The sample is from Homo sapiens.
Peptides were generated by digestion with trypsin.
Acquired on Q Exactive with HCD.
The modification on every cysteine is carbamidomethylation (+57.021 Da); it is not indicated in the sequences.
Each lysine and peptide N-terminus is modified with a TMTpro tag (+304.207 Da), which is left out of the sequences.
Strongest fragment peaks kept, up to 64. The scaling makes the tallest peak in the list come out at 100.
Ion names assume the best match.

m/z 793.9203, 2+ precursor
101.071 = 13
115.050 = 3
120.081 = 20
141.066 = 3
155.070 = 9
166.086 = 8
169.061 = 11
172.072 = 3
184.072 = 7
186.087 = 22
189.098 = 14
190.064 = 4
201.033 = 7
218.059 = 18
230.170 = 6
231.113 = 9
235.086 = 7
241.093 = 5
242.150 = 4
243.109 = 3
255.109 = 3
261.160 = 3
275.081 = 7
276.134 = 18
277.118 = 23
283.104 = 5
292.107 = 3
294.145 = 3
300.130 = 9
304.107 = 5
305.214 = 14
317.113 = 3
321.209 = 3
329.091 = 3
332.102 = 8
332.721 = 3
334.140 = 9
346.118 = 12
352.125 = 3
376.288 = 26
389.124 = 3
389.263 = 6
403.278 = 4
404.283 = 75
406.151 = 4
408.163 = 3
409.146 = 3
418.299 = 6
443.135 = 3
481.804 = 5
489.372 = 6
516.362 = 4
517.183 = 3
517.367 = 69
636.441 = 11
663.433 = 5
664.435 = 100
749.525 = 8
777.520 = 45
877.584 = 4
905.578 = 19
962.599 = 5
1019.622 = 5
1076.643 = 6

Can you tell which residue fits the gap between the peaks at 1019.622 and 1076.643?
The match is glycine (G): gap 57.021, residue mass 57.021.

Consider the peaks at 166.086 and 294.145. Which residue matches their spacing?
The distance between the peaks is 128.059, which fits the residue mass of glutamine (Q), 128.059.

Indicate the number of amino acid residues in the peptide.
Residues: 12.

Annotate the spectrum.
{"y1+": 166.086, "y2+": 294.145, "b1+": 404.283, "b2+": 517.367, "b3+": 664.435, "b4+": 777.520, "b5+": 905.578, "b6+": 962.599, "b7+": 1019.622, "b8+": 1076.643, "y2-H2O+": 276.134, "y2-NH3+": 277.118, "y3-NH3+": 334.140, "a1+": 376.288, "a2+": 489.372, "a3+": 636.441, "a4+": 749.525, "a5+": 877.584, "int GG": 115.050, "int GGG": 172.072, "int QG": 186.087, "int GC-CO": 190.064, "int GC": 218.059, "int LQ": 242.150, "int QGG": 243.109, "int IF": 261.160, "int GGC": 275.081, "int QGGG": 300.130, "int GGGC": 332.102, "int CGQ": 346.118, "immonium Q": 101.071, "immonium F": 120.081, "whole tag": 305.214}

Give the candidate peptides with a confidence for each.
1. VIFLQGGGCGQF	99%